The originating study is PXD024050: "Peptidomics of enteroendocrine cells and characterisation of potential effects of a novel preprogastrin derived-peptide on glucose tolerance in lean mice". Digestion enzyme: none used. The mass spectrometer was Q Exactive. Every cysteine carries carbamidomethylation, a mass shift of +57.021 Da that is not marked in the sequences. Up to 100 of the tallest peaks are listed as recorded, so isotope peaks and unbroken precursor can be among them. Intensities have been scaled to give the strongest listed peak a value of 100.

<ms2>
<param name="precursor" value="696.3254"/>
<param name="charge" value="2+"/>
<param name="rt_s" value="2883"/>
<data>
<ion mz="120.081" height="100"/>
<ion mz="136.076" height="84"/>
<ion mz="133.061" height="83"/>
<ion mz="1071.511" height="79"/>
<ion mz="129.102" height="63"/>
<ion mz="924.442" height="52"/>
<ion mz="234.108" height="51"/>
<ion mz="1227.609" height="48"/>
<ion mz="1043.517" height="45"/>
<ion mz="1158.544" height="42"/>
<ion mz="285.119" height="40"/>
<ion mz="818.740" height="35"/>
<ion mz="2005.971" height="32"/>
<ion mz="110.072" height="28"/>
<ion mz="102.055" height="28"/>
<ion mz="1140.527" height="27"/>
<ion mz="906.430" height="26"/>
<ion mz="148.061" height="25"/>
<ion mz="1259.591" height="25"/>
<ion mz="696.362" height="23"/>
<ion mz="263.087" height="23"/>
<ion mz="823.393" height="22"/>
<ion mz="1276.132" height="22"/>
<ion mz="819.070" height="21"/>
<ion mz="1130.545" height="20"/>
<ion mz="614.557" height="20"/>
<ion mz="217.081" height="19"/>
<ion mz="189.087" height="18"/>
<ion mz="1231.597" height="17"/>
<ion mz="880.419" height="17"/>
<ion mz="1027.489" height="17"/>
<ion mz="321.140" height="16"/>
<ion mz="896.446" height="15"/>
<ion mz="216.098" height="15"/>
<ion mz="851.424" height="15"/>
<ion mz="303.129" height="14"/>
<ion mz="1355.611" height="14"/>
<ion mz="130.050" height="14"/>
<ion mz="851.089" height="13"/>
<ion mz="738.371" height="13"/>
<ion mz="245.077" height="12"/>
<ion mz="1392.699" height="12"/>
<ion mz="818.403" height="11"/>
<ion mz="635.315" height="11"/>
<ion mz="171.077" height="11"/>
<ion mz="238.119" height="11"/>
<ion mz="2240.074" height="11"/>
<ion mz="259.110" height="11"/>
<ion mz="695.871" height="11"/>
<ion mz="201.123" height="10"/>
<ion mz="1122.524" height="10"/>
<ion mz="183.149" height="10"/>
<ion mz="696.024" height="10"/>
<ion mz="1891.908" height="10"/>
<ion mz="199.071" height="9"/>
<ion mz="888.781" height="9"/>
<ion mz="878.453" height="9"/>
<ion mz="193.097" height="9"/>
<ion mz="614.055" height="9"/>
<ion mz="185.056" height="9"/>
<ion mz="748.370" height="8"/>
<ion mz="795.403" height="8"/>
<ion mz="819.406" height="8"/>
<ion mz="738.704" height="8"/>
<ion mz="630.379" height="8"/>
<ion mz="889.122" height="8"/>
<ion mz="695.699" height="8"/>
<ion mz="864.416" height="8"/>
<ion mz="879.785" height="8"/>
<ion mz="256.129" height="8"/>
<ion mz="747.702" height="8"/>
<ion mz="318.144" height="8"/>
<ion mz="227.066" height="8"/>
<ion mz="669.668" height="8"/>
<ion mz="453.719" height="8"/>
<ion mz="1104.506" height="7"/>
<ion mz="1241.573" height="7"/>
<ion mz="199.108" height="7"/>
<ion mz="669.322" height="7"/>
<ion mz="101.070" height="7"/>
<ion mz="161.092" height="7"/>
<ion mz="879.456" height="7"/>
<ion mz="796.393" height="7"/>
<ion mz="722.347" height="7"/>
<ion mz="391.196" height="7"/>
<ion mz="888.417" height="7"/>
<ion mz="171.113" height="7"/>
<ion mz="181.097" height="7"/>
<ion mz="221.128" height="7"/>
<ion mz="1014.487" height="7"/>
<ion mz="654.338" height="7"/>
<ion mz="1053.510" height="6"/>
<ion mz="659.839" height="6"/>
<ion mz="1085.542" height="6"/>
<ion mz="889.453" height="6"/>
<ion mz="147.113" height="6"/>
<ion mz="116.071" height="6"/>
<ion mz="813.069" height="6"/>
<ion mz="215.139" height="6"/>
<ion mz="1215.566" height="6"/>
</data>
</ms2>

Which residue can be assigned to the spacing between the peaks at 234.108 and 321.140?
The gap amounts to 87.032; the matching residue is serine (S) at residue mass 87.032.

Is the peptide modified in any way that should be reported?
Yes, report acetylation on the N-terminus.

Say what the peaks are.
ion	m/z
y1+	133.061
y2+	234.108
y3+	321.140
y9+	1014.487
b1+	130.050
b5+	635.315
b6+	722.347
b7+	823.393
b8+	924.442
b9+	1071.511
b10+	1158.544
b11+	1259.591
y2-H2O+	216.098
y2-NH3+	217.081
y3-H2O+	303.129
b2-H2O+	259.110
b8-H2O+	906.430
b8-H2O++	453.719
b9-H2O+	1053.510
b10-H2O+	1140.527
b11-H2O+	1241.573
a1+	102.055
a7+	795.403
a8+	896.446
a9+	1043.517
a10+	1130.545
a11+	1231.597
imm(F)	120.081

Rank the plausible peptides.
(+42.01)-SFTTRSTTFSTN
P(correct): 99%